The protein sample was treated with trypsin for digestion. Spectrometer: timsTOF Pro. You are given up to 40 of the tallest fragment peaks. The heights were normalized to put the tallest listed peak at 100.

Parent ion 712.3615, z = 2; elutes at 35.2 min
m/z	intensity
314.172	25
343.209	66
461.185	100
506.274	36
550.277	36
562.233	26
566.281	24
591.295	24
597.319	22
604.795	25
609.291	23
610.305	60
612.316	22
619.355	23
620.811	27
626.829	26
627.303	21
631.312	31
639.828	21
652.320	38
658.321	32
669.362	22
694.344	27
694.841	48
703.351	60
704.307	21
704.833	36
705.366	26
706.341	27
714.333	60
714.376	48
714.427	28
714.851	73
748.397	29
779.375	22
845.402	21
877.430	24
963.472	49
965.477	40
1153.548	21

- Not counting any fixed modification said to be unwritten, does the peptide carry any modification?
  No, there is none to report.

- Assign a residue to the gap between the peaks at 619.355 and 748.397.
  Taking the difference yields 129.042, in agreement with glutamate (E), residue mass 129.043.

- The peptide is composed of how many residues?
  It has 13 residues.

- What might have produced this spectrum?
  GLTSTSEELYAPR
Confidence: 99%

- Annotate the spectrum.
  343.209 y3+; 506.274 y4+; 619.355 y5+; 627.303 y11++; 703.351 prec-H2O++; 748.397 y6+

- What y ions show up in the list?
  y3, y4, y5, y6 and y11.

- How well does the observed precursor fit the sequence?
  Computed m/z 712.3568, giving +6.6 ppm error.

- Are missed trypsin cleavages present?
  Count: 0.